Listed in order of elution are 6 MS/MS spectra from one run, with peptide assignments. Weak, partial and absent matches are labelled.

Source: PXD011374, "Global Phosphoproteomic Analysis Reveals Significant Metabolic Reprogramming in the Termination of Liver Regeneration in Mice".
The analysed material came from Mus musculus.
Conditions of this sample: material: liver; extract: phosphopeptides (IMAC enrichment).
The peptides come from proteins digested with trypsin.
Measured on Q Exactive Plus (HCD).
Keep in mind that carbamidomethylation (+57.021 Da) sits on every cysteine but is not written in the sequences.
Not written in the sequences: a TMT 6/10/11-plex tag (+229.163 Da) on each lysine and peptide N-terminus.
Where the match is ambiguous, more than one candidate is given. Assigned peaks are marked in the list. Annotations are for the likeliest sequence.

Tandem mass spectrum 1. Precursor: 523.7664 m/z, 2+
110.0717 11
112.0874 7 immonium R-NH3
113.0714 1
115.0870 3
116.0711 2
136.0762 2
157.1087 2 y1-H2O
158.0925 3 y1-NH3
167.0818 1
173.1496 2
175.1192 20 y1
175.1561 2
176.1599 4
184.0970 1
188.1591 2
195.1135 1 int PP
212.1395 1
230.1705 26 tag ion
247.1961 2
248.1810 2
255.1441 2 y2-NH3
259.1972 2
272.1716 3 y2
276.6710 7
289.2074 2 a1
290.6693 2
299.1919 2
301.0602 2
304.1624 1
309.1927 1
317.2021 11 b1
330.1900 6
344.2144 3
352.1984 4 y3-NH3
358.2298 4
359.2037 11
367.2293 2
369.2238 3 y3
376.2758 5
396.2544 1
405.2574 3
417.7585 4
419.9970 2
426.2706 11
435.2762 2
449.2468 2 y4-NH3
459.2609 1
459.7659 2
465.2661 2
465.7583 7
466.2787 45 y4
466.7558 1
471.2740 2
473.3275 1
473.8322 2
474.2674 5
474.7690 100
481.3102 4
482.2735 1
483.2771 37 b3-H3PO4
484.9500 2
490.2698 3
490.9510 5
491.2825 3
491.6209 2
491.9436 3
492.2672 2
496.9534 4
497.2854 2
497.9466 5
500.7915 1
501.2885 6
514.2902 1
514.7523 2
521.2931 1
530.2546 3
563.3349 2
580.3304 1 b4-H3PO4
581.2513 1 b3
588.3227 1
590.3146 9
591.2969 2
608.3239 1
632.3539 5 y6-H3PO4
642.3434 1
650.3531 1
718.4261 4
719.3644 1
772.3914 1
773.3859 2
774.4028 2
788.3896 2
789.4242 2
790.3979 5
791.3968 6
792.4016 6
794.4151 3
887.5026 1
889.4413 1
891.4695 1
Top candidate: SPS[Phospho]PPPR (prob. 95%)
Modifications: phosphorylation on S3

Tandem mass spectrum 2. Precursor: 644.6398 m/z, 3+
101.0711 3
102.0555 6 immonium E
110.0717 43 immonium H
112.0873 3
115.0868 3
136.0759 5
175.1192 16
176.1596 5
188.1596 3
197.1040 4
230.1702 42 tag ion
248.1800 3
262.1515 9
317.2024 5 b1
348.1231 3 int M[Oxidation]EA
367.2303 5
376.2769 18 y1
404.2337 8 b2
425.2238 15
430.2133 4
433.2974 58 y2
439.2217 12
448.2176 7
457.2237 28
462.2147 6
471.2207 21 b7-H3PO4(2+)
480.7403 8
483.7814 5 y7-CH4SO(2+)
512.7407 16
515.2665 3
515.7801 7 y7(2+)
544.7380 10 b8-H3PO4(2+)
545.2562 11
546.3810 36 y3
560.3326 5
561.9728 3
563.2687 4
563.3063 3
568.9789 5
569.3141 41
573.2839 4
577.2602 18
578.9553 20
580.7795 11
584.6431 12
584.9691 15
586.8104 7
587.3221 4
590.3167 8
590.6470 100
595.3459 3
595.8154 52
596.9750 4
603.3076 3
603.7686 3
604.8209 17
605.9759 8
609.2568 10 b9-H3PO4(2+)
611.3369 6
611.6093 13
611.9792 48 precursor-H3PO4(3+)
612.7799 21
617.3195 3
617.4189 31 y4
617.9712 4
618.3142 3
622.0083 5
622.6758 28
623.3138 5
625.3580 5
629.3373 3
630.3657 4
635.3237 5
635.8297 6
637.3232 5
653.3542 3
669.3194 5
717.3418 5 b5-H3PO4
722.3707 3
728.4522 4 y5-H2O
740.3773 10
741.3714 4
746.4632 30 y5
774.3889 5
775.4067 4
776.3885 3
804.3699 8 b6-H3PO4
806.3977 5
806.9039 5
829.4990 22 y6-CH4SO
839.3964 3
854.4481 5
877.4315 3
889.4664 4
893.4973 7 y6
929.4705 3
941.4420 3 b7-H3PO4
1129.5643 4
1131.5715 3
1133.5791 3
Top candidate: SSPS[Phospho]M[Oxidation]SHM[Oxidation]EALGK (prob. 60%) or SSPSM[Oxidation]S[Phospho]HM[Oxidation]EALGK (prob. 30%) or SS[Phospho]PSM[Oxidation]SHM[Oxidation]EALGK (prob. 10%)
Protein match: Calmodulin-regulated spectrin-associated protein 3 (Camsap3, Q80VC9)
Position in protein: 379-391

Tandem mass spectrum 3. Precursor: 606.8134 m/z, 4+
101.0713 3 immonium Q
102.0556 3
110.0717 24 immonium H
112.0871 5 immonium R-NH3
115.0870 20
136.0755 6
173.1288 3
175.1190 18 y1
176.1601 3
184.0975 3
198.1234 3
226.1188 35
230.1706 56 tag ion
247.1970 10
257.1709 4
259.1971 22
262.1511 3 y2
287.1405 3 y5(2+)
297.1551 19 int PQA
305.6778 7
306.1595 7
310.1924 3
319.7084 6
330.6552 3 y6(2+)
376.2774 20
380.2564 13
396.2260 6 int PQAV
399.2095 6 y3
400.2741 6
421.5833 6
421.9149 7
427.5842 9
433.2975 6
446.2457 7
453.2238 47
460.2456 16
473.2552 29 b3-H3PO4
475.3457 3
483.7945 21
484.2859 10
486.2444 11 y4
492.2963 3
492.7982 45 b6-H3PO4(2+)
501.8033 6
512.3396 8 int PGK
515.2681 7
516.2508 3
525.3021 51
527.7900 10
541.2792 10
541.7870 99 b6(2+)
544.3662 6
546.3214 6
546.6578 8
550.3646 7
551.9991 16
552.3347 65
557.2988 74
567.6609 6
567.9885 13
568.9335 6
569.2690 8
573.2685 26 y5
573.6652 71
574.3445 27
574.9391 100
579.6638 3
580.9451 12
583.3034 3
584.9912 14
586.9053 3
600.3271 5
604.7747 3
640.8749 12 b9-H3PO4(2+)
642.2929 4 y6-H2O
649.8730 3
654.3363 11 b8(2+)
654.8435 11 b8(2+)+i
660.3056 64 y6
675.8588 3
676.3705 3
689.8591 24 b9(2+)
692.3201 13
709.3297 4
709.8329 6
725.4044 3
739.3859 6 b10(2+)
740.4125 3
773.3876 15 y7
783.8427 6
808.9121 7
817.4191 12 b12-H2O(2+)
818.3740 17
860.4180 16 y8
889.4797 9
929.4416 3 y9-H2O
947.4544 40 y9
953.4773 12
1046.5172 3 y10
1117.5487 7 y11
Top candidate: SSS[Phospho]PGKPQAVSSLSSSHSR (prob. 65%) or SS[Phospho]SPGKPQAVSSLSSSHSR (prob. 25%) or S[Phospho]SSPGKPQAVSSLSSSHSR (prob. 10%)
Protein match: AF4/FMR2 family member 4 (Aff4, Q9ESC8)
Position in protein: 173-191

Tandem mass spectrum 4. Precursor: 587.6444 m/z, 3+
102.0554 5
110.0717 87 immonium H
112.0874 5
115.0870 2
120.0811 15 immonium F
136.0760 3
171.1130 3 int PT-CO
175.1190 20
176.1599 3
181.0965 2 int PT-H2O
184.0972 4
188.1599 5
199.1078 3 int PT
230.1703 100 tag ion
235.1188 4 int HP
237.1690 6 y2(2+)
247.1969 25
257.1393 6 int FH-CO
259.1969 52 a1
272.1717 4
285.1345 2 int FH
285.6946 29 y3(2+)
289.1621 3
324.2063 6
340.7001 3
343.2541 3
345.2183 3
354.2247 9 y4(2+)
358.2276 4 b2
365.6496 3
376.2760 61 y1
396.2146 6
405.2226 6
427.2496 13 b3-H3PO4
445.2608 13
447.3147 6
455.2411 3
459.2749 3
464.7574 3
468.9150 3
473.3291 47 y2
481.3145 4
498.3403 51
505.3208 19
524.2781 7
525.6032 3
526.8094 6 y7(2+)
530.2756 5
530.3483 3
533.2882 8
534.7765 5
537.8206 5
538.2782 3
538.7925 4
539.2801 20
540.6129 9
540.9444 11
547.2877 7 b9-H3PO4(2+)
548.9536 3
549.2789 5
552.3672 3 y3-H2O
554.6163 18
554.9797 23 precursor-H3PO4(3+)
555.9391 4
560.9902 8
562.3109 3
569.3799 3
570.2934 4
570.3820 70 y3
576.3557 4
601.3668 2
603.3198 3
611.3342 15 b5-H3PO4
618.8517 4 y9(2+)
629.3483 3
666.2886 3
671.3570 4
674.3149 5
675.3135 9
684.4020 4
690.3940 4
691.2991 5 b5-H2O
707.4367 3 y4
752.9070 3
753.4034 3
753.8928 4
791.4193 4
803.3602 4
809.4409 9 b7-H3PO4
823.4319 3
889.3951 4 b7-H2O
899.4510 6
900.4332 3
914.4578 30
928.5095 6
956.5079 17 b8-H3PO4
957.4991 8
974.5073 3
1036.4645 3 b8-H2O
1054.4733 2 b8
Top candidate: GAS[Phospho]PSPTFHPPK (prob. 55%) or GASPS[Phospho]PTFHPPK (prob. 40%)
Protein match: Perilipin-5 (Plin5, Q8BVZ1)
Position in protein: 262-273

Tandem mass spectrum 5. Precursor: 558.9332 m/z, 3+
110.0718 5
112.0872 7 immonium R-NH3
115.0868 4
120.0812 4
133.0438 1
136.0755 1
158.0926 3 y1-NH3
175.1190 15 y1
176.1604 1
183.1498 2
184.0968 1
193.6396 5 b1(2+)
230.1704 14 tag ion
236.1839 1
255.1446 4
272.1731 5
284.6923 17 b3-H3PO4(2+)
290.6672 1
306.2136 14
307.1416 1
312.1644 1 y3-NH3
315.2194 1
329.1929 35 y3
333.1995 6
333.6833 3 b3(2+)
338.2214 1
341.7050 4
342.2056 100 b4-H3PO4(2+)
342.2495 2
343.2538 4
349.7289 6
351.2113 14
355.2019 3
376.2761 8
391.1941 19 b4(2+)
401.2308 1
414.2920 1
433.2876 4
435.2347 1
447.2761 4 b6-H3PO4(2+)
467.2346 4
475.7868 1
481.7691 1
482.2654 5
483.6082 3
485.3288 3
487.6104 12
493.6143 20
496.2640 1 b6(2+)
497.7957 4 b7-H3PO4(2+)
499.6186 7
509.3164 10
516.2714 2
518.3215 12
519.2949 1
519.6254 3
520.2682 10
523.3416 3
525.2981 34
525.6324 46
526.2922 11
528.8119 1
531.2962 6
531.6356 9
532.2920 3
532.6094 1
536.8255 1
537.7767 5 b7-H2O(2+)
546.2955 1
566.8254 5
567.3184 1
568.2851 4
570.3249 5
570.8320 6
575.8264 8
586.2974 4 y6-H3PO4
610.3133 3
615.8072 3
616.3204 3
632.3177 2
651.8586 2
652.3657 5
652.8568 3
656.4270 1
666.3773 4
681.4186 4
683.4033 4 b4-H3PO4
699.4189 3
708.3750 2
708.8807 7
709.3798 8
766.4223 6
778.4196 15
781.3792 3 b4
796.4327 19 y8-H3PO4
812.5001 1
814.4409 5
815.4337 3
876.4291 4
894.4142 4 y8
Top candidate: RIS[Phospho]DPLTSS[Phospho]PGR (prob. 75%) or RIS[Phospho]DPLT[Phospho]SSPGR (prob. 10%) or RIS[Phospho]DPLTS[Phospho]SPGR (prob. 10%)
Protein match: DNA replication licensing factor MCM2 (Mcm2, P97310)
Position in protein: 19-30

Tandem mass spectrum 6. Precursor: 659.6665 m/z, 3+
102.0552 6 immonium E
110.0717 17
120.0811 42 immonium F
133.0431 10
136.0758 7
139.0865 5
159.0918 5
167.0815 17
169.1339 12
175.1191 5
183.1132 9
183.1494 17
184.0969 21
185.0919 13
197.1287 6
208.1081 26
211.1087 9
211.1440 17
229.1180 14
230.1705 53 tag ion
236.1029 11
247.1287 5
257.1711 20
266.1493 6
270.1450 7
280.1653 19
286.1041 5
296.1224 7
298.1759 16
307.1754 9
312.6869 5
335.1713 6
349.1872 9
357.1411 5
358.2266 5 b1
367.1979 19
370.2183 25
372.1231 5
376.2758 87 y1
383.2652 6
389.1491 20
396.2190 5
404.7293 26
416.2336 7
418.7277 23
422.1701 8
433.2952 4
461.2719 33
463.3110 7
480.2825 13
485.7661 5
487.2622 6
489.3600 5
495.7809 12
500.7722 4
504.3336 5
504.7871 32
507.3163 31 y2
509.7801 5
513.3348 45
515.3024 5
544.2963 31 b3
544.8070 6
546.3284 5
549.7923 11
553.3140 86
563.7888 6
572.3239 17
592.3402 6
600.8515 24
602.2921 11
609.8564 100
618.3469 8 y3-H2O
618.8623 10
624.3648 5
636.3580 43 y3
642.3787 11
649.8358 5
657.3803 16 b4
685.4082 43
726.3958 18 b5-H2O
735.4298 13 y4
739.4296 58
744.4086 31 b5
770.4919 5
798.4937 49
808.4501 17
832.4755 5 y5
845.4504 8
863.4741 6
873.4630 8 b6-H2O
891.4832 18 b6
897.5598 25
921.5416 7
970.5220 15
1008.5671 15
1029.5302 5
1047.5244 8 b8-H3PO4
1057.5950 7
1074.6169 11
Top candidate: QADLSFSS[Phospho]PVEMK (prob. 80%) or QADLSFS[Phospho]SPVEMK (prob. 20%)
Protein match: Heterogeneous nuclear ribonucleoproteins C1/C2 (Hnrnpc, Q9Z204)
Position in protein: 225-237